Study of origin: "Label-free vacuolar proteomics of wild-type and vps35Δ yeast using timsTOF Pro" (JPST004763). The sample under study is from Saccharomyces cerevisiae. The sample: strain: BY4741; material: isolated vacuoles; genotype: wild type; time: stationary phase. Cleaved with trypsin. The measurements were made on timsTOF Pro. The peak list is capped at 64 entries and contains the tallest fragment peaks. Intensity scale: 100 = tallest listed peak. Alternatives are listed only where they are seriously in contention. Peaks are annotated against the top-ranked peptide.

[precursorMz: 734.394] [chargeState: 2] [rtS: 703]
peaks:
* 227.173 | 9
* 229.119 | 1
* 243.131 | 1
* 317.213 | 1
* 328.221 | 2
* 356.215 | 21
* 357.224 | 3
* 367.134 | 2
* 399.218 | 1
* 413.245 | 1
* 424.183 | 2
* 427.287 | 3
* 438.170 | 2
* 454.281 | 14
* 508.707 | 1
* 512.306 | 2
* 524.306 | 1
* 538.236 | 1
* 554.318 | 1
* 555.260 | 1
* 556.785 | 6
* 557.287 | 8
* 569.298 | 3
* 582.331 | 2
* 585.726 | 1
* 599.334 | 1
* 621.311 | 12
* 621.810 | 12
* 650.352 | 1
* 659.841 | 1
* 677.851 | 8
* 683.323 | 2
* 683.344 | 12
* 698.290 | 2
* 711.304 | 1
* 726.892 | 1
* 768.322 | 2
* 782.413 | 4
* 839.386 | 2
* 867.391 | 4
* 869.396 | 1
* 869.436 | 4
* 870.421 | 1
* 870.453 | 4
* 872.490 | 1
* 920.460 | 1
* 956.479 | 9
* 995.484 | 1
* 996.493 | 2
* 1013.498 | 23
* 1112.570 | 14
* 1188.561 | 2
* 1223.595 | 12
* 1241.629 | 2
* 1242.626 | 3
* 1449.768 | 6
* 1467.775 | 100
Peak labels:
227.173 → b2
229.119 → int(EV)
243.131 → int(LE)
317.213 → y3
328.221 → a3
356.215 → b3
367.134 → int(NDH)
438.170 → int(NDHA)
454.281 → y4
512.306 → b5
556.785 → y11²⁺
557.287 → y11²⁺+i
569.298 → y5
599.334 → b6
621.311 → y12²⁺
621.810 → y12²⁺+i
677.851 → y13²⁺
683.344 → y6
782.413 → y7
869.436 → y8
956.479 → y9
995.484 → y10-H2O
996.493 → b10-H2O
1013.498 → y10
1112.570 → y11
1223.595 → y12-H2O
1241.629 → y12
1242.626 → y12+i
1467.775 → prec
Peptide call: ILEVGSSVNDHAVK
Reliability: 99%
PTMs: none
Chemical formula: C63H106N18O22
Calculated monoisotopic mass: 1466.7729 Da
Share of listed intensity explained: 85%
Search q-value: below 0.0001
Precursor neutral mass: 1466.773 Da
Residues the ladder does not order: A12-K14